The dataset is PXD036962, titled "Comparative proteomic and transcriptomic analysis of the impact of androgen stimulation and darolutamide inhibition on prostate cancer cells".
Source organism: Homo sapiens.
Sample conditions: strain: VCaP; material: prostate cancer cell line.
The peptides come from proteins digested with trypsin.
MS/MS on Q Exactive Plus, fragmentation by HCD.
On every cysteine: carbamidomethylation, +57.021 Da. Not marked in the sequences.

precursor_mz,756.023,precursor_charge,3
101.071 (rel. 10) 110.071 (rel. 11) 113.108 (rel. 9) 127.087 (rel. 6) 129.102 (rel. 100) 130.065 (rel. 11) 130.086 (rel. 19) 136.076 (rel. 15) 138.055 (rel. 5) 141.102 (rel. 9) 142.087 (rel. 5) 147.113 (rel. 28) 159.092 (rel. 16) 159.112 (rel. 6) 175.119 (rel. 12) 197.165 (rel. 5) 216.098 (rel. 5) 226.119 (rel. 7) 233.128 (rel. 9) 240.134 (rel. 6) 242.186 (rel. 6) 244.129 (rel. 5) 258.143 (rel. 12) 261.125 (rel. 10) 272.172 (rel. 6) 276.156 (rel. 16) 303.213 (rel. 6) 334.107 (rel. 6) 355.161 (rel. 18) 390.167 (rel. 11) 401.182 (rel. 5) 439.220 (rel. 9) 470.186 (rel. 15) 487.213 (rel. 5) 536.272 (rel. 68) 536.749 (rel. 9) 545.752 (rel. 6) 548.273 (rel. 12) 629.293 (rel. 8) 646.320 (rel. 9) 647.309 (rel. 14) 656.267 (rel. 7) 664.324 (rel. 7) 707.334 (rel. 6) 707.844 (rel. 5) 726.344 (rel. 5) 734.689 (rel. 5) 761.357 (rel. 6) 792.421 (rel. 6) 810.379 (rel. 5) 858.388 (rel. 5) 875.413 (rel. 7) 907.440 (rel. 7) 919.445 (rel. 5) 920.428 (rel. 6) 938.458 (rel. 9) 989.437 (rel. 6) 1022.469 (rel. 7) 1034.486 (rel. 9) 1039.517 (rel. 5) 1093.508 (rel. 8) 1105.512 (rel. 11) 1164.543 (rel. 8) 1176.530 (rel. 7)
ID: KLGEMWNNT(+27.99)AADDKQPYEK (prob. 0.45); else (+27.99)-KLGEMWNNTAADDKQPYEK (prob. 0.25); else K(+27.99)LGEMWNNTAADDKQPYEK (prob. 0.05)
Positional isomers that this scan does not fully resolve.
Neutral mass: 2265.047 Da
Fragment annotation, taking the likeliest candidate: 147.11 = y1 | 276.16 = y2 | 439.22 = y3 | 536.27 = y4 | 664.32 = y5 | 792.42 = y6 | 907.44 = y7 | 1022.47 = y8 | 1093.51 = y9 | 1164.54 = y10 | 647.31 = y11^2 | 761.36 = y13^2 | 242.19 = b2 | 129.10 = y1-H2O | 130.09 = y1-NH3 | 258.14 = y2-H2O | 646.32 = y5-H2O | 141.10 = b3-H2O^2 | 390.17 = internal PYE | 487.21 = internal DDKQ | 101.07 = Q immonium | 136.08 = Y immonium | 159.09 = W immonium